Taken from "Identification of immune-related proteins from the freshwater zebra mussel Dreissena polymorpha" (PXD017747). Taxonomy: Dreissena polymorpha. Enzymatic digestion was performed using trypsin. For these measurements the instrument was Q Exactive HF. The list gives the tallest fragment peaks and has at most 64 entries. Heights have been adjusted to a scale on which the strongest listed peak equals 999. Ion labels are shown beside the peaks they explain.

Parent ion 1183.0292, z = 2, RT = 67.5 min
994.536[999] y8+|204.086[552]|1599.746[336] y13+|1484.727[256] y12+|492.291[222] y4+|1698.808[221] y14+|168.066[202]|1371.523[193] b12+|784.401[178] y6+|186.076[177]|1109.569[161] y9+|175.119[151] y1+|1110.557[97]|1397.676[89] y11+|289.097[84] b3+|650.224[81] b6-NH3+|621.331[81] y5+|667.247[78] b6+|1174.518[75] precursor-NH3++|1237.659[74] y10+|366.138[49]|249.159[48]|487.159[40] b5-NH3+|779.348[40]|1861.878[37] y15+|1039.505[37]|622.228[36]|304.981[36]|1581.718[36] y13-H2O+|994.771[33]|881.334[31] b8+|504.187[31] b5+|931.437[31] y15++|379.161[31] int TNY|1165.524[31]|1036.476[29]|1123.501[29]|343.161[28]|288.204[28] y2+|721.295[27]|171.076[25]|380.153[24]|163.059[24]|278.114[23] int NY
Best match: AGC(cam)TNYVDSC(cam)KDPIYEGFLR, probability 99%
PTMs: carbamidomethylation on C3 and carbamidomethylation on C10; Calculated mass: 2364.0515 Da; Matched intensity: 70%; Cleavages seen: 14 of 19; Measured neutral mass: 2364.044 Da